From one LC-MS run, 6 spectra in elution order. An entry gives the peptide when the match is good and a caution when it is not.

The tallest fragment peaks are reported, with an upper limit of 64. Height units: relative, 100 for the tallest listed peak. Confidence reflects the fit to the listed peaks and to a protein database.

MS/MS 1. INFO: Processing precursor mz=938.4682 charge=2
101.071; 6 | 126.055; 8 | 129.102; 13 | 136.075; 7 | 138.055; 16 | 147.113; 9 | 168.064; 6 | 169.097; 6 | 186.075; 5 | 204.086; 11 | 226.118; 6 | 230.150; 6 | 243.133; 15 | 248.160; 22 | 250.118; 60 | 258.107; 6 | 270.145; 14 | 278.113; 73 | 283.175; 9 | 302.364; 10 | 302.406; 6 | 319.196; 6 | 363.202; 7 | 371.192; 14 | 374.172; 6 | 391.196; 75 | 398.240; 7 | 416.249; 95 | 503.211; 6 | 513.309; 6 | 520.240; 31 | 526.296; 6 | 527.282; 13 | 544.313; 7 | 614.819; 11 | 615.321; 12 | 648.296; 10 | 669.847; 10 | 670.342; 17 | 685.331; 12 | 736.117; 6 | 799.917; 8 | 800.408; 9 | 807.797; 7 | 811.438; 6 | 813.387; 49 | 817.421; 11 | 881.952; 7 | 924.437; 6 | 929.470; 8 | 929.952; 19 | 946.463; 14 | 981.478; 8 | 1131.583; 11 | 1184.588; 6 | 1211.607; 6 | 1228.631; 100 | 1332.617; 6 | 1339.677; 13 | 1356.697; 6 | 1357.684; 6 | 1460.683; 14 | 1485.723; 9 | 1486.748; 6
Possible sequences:
#1 NYLEQPGKEC(pam)VQPATK (confidence 0.75)
#2 something else (confidence 0.25)
Peak identities: 101.071: imm Q; 129.102: y1-H2O; 136.075: imm Y; 147.113: y1; 169.097: int. PA; 226.118: int. QP; 230.150: y2-H2O; 243.133: int. LE; 248.160: y2; 250.118: a2; 258.107: int. EQ; 270.145: int. PAT; 278.113: b2; 283.175: int. PGK; 319.196: y3; 363.202: a3; 371.192: int. LEQ; 374.172: b3-NH3; 391.196: b3; 398.240: y4-H2O; 416.249: y4; 503.211: b4-NH3; 520.240: b4; 526.296: y5-H2O; 527.282: y5-NH3; 544.313: y5; 614.819: y11^2; 615.321: y11^2 iso1; 648.296: b5; 669.847: y12-H2O^2; 670.342: y12-NH3^2; 685.331: int. PGKEC(pam)V; 799.917: y14^2; 800.408: y14^2 iso1; 817.421: y7; 929.952: precursor-NH3^2; 946.463: y8; 1131.583: y10; 1211.607: y11-NH3; 1228.631: y11; 1332.617: b11; 1339.677: y12-NH3; 1356.697: y12; 1357.684: y12 iso1; 1460.683: b12; 1485.723: y13; 1486.748: y13 iso1

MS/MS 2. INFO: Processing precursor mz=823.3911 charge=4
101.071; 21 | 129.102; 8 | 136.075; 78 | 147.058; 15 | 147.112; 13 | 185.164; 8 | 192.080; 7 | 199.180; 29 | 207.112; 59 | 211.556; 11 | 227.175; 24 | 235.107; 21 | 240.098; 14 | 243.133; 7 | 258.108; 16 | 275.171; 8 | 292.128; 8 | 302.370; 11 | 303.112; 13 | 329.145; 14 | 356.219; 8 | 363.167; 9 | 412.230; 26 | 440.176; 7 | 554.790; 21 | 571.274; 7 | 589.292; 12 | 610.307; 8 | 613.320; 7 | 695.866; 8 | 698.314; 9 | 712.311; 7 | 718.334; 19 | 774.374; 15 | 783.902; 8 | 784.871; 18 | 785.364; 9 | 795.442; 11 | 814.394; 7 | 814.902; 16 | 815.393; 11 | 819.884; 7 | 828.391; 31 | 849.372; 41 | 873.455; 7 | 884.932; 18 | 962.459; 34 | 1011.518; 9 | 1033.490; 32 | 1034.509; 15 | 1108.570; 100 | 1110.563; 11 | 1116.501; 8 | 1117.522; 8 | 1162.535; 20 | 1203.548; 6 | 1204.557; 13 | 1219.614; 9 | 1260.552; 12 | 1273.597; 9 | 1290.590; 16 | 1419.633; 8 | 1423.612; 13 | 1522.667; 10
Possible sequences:
#1 AYQETSGHLESGYVISGTC(pam)QPSEGNLVHQK (confidence 0.70)
#2 something else (confidence 0.30)
Peak identities: 101.071: imm Q; 129.102: y1-H2O; 136.075: imm Y; 147.112: y1; 207.112: a2; 235.107: b2; 240.098: int. QE-H2O; 243.133: int. LE; 258.108: int. QE; 275.171: y2; 292.128: int. YQ; 303.112: int. C(pam)Q; 363.167: b3; 412.230: y3; 554.790: y10^2; 610.307: y11-NH3^2; 712.311: b13^2; 784.871: y14^2; 785.364: y14^2 iso1; 795.442: y7; 819.884: y15-NH3^2; 828.391: y15^2; 884.932: y16^2; 1011.518: y9; 1108.570: y10; 1116.501: b10; 1117.522: b10 iso1; 1219.614: y11-NH3; 1260.552: b12; 1423.612: b13; 1522.667: b14

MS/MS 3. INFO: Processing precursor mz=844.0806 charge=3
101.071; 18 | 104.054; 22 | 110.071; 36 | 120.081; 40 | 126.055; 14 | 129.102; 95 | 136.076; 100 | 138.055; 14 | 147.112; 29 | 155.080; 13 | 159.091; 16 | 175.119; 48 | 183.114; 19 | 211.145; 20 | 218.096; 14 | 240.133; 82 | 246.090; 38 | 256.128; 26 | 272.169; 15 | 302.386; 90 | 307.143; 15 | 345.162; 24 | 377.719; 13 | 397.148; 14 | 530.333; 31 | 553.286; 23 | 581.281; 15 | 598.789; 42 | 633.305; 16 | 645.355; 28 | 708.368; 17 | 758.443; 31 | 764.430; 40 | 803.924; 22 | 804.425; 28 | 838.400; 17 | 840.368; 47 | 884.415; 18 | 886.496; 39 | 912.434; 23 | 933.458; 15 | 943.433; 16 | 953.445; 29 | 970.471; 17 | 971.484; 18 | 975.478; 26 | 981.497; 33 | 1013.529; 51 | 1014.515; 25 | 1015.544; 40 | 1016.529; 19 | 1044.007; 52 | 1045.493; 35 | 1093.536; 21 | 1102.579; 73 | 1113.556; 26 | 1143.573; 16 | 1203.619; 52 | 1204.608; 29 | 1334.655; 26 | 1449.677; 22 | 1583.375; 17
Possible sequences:
#1 AC(pam)VVHGSDLKDMTSEQLDEILR (confidence 0.75)
#2 something else (confidence 0.25)
Peak identities: 101.071: imm Q; 104.054: imm M; 110.071: imm H; 175.119: y1; 218.096: a2; 246.090: b2; 345.162: b3; 397.148: int. HGSD; 530.333: y4; 553.286: a5; 581.281: b5; 598.789: b11^2; 645.355: y5; 758.443: y6; 838.400: precursor-NH3^3; 840.368: b8; 886.496: y7; 943.433: b17^2; 953.445: b9; 975.478: y17^2; 1015.544: y8; 1044.007: y18^2; 1093.536: y19^2; 1102.579: y9; 1203.619: y10; 1204.608: y10 iso1; 1334.655: y11; 1449.677: y12

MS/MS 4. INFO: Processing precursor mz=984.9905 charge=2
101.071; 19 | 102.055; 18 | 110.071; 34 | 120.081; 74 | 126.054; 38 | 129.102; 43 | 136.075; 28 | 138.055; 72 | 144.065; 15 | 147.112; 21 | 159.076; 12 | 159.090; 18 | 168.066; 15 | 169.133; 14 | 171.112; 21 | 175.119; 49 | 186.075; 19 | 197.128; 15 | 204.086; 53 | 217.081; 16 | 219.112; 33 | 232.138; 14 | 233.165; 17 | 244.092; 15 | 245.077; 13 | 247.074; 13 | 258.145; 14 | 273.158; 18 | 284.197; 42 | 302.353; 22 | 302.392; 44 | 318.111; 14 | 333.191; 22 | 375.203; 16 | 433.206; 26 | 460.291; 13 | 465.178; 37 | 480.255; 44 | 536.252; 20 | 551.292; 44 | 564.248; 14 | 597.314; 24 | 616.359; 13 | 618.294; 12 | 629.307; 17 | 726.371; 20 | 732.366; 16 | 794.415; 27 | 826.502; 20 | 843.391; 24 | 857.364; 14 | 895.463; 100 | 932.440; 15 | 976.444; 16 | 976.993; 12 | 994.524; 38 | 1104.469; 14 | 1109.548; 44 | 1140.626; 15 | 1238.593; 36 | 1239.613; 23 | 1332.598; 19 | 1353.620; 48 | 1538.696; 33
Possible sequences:
#1 IGIFGQDEDVTSK(fo)AFTGR (confidence 0.50)
#2 IGIFGQDEDVTS(fo)KAFTGR (confidence 0.35)
Peak identities, assuming the first: 101.071: imm Q; 102.055: imm E; 120.081: imm F; 159.076: int. TG; 171.112: b2; 175.119: y1; 217.081: int. DE-CO; 219.112: int. AF; 232.138: y2; 244.092: int. QD; 245.077: int. DE; 284.197: b3; 333.191: y3; 375.203: int. K(fo)AF; 480.255: y4; 551.292: y5; 794.415: y7; 843.391: y15^2; 895.463: y8; 994.524: y9; 1109.548: y10; 1238.593: y11; 1239.613: y11 iso1; 1353.620: y12; 1538.696: y14

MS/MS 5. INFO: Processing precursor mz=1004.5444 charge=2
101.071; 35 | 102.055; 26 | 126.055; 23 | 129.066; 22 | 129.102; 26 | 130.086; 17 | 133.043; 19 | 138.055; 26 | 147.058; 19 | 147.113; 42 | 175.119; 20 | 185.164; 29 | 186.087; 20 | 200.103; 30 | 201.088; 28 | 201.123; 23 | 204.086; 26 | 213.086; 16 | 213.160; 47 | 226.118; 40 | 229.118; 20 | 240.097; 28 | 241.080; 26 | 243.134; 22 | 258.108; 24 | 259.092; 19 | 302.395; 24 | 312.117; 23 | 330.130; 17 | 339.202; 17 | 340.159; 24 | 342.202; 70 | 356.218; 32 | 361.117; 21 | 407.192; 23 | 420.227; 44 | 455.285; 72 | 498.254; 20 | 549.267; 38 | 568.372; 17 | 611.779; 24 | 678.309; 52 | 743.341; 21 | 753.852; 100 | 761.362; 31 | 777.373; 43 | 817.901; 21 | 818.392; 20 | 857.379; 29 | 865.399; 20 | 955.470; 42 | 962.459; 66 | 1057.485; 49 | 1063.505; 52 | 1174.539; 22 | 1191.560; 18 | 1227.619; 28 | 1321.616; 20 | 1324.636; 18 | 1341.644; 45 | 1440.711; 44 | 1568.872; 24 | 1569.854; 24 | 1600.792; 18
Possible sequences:
#1 VLELIVNGISINC(pam)AYTSK (confidence 0.75)
#2 something else (confidence 0.25)
Peak identities: 102.055: imm E; 129.102: y1-H2O; 130.086: y1-NH3; 147.113: y1; 185.164: a2; 213.160: b2; 342.202: b3; 356.218: int. LEL; 455.285: b4; 498.254: y4; 568.372: b5; 743.341: y6; 857.379: y7; 1057.485: y9; 1324.636: y12-NH3; 1341.644: y12; 1440.711: y13

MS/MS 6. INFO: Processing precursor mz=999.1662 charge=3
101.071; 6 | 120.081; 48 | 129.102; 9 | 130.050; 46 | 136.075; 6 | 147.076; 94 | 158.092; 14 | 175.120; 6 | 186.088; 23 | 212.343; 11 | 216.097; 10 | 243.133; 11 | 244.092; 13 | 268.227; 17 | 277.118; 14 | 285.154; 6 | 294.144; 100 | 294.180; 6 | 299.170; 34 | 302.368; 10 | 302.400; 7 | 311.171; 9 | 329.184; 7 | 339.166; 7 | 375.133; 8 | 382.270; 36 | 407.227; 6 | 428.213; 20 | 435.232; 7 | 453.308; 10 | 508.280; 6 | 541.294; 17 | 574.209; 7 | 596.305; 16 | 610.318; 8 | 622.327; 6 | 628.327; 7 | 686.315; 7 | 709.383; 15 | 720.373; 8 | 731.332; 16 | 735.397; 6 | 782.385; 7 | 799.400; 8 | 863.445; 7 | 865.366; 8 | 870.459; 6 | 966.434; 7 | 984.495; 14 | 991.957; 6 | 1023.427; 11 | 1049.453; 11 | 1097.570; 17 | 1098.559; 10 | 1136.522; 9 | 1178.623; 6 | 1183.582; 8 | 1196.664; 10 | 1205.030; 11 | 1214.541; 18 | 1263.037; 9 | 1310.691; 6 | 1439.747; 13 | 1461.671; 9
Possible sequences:
#1 NAIELSVEQLVNEM(ox)VSEDNQINTLFQ as its M+2 isotope (confidence 0.85)
#2 NAIELSVEQLVNEM(ox)VSEDN(deam)QINTLFQ as its M+1 isotope (confidence 0.05)
Peak identities, assuming the first: 101.071: imm Q; 120.081: imm F; 130.050: y1-NH3; 147.076: y1; 158.092: a2; 186.088: b2; 216.097: int. NT; 243.133: int. IE; 244.092: int. NE; 277.118: y2-NH3; 294.144: y2; 299.170: b3; 311.171: int. INT-H2O; 329.184: int. INT; 407.227: y3; 428.213: b4; 508.280: y4; 541.294: b5; 610.318: b6-H2O; 622.327: y5; 628.327: b6; 709.383: b7-H2O; 735.397: y6; 863.445: y7; 984.495: b9; 1097.570: b10; 1098.559: b10 iso1; 1178.623: b11-H2O; 1196.664: b11; 1310.691: b12; 1439.747: b13

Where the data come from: Species in the dataset: Mus musculus and Rattus norvegicus. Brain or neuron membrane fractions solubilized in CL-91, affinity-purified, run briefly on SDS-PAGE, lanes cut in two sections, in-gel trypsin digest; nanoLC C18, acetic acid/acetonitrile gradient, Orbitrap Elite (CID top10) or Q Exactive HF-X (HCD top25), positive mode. Recorded for this sample: material: brain membrane fraction; treatment: none (input membranes); method: Q Exactive HF-X, HCD top25. Protease used: trypsin. Fragmentation used: HCD.